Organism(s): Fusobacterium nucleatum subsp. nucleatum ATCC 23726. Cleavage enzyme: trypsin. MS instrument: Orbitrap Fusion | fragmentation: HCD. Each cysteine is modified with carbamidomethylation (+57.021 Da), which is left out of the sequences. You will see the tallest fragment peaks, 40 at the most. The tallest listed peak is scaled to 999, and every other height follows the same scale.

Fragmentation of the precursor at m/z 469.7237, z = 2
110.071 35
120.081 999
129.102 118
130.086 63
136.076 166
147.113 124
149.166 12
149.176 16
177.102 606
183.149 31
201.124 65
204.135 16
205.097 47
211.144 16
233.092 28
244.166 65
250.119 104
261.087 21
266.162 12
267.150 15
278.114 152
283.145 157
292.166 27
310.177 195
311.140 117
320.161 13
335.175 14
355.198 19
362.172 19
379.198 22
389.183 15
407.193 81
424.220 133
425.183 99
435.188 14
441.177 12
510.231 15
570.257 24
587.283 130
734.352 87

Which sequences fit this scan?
{"GFFYNYK": "almost certain, 99%"}

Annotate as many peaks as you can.
120.081 is immonium F, 129.102 is y1-H2O, 130.086 is y1-NH3, 136.076 is immonium Y, 147.113 is y1, 177.102 is a2, 205.097 is b2, 250.119 is int. YN-CO, 278.114 is int. YN, 283.145 is int. FY-CO, 292.166 is y2-H2O, 310.177 is y2, 311.140 is int. FY, 407.193 is y3-NH3, 424.220 is y3, 425.183 is int. FYN, 441.177 is int. YNY, 570.257 is y4-NH3, 587.283 is y4, 734.352 is y5